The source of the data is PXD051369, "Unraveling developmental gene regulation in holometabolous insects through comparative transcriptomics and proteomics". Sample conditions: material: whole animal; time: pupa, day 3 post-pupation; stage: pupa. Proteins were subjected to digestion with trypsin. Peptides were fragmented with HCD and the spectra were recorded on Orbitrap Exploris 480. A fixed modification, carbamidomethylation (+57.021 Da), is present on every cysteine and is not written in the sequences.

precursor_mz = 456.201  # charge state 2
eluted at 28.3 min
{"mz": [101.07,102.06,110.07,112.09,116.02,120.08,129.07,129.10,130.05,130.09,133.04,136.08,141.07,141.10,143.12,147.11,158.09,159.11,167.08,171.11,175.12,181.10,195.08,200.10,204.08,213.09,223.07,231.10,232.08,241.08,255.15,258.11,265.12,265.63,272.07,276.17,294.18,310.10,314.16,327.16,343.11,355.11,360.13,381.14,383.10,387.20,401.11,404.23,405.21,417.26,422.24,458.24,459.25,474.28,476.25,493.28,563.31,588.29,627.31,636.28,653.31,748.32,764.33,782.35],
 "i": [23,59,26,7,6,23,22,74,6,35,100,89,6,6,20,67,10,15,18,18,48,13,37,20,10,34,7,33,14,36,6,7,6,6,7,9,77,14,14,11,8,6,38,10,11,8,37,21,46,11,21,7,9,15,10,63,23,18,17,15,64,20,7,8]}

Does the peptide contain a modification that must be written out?
No modification to report.

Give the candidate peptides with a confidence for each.
1. EECAQFK: 99%

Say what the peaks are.
133.04 imm C(cam)
294.18 y2
129.10 y1-H2O
147.11 y1
653.31 y5
493.28 y4
102.06 a1
405.21 y3-NH3
360.13 internal-CAQ
401.11 b3-H2O
241.08 b2-H2O
130.09 y1-NH3
231.10 a2
101.07 imm Q
120.08 imm F
404.23 y3-H2O
422.24 y3
200.10 internal-AQ
636.28 y5-NH3
232.08 internal-CA
327.16 y5++
204.08 internal-CA-CO
476.25 y4-NH3
276.17 y2-H2O
782.35 y6

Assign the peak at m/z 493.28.
At m/z 493.28 the ion is y4, which denotes the last 4 residues (AQFK), charge 1+.

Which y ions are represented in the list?
y1, y2, y3, y4, y5 and y6.

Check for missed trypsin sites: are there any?
No.

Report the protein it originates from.
Hemocytin (P98092), residues 1558 to 1564.